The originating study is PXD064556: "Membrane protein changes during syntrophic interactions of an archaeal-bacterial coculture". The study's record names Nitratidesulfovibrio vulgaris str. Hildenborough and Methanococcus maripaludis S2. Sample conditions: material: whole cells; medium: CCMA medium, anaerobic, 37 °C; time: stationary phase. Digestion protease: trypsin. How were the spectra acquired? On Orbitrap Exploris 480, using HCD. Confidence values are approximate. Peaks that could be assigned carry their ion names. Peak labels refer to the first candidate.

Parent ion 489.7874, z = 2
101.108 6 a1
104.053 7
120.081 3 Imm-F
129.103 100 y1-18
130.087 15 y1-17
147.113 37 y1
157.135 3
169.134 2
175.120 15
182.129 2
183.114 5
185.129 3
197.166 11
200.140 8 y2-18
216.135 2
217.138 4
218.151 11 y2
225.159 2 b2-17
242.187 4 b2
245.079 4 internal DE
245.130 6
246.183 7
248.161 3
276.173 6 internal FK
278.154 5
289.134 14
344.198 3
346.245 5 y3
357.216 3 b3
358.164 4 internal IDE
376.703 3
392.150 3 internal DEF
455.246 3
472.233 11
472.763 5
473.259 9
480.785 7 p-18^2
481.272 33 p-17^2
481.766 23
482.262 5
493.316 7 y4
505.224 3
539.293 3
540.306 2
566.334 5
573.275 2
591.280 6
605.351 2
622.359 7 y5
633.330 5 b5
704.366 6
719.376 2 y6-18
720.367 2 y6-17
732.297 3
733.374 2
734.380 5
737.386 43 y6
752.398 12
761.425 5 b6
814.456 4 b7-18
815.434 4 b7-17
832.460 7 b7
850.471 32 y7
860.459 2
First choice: KIDEFKAK, 99%
Modifications: none | Elemental formula: C45H75N11O13 | Mass error: +5.8 ppm | Share of listed intensity explained: 64% | Cleavages seen: 7 of 7 | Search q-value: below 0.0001 | Neutral mass: 977.560 Da | Order taken from the database: none